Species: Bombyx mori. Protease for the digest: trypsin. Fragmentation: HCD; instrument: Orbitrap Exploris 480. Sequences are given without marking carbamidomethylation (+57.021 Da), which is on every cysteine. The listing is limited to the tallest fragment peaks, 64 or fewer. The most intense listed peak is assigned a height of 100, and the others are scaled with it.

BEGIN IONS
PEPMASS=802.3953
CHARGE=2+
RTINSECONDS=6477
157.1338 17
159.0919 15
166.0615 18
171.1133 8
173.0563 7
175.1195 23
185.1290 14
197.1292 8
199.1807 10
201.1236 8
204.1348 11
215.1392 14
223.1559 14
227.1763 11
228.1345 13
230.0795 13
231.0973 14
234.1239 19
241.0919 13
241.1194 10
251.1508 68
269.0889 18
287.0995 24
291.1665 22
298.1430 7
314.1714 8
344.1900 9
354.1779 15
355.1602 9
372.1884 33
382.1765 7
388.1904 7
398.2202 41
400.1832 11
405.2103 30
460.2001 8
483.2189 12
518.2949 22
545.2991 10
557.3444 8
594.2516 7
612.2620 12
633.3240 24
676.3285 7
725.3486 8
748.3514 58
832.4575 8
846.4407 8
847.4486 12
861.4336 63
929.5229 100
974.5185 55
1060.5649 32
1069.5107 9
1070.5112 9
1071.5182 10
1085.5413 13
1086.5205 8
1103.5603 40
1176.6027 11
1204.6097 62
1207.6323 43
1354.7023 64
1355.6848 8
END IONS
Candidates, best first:
* GDGGLTELIDDLNSGK (prob. 0.99)
Mods: none; Calculated mass: 1602.7737 Da; Precursor error: +1.5 ppm; Explained intensity: 48%; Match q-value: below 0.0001; Protein: Drebrin-like protein (A0A8R2M0I3); Protein positions: 46-61
Ion assignments:
* 171.1133 = internal GL
* 173.0563 = b2
* 197.1292 = internal LT-H2O
* 199.1807 = internal LI-CO
* 204.1348 = y2
* 215.1392 = internal LT
* 227.1763 = internal LI
* 228.1345 = internal LN
* 230.0795 = b3
* 231.0973 = internal TE
* 269.0889 = b4-H2O
* 287.0995 = b4
* 291.1665 = y3
* 372.1884 = a5
* 382.1765 = b5-H2O
* 400.1832 = b5
* 405.2103 = y4
* 483.2189 = b6-H2O
* 518.2949 = y5
* 612.2620 = b7-H2O
* 633.3240 = y6
* 725.3486 = b8-H2O
* 748.3514 = y7
* 861.4336 = y8
* 974.5185 = y9
* 1085.5413 = y10-H2O
* 1103.5603 = y10
* 1204.6097 = y11
Further peaks fit a co-eluting peptide: LHFFMPGFAPLTAR, 2+, precursor 802.93. Ions: y1 175.1195, b2 251.1508, b3 398.2202, y5 557.3444, b5 676.3285, y9 929.5229, y10 1060.5649, y11 1207.6323, y12 1354.7023